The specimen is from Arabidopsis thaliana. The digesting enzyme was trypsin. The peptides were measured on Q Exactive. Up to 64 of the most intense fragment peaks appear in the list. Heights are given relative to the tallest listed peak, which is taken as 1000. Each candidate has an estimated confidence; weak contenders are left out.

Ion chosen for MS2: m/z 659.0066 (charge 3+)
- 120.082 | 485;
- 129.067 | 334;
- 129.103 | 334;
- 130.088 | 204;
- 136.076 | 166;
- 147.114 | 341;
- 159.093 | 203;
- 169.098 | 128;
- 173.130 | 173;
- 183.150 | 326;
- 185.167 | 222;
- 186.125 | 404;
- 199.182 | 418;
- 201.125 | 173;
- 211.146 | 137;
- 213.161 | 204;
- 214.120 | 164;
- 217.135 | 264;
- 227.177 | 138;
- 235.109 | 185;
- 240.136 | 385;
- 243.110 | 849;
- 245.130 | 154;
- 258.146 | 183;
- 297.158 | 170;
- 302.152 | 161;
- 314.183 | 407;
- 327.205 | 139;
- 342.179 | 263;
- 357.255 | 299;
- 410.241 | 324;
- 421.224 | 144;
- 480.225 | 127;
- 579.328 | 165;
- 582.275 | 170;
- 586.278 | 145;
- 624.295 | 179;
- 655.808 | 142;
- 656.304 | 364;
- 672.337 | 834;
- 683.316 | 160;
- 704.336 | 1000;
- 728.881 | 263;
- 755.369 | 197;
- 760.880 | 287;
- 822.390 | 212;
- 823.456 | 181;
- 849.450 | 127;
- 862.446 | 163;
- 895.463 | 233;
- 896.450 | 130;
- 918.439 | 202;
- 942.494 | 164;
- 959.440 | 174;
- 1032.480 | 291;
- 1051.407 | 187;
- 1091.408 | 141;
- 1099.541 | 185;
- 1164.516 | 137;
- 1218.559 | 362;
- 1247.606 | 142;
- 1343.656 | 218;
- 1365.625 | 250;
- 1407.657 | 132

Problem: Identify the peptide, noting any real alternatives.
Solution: GANVLLPFGFHC[Carbamidomethyl]TGM[Oxidation]PIK (99%)

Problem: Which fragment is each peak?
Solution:
120.082 imm. F
129.067 b2
129.103 y1-18
130.088 y1-17
147.114 y1
243.110 b3
302.152 internal PFG
314.183 a4
327.205 internal NVL
342.179 b4
357.255 y3
480.225 y8^2+
582.275 y10^2+
586.278 internal PFGFH
655.808 y11^2+
672.337 y12-64^2+
704.336 y12^2+
728.881 y13-64^2+
760.880 y13^2+
822.390 y7
959.440 y8
1099.541 y10-64
1343.656 y12-64
1407.657 y12

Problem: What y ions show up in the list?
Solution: y1, y3, y7, y8, y10, y11, y12 and y13.

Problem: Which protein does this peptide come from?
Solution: Leucine--tRNA ligase, cytoplasmic (At1g09620, F4I116), residues 81 to 98; number of other genes with the same peptide: 6.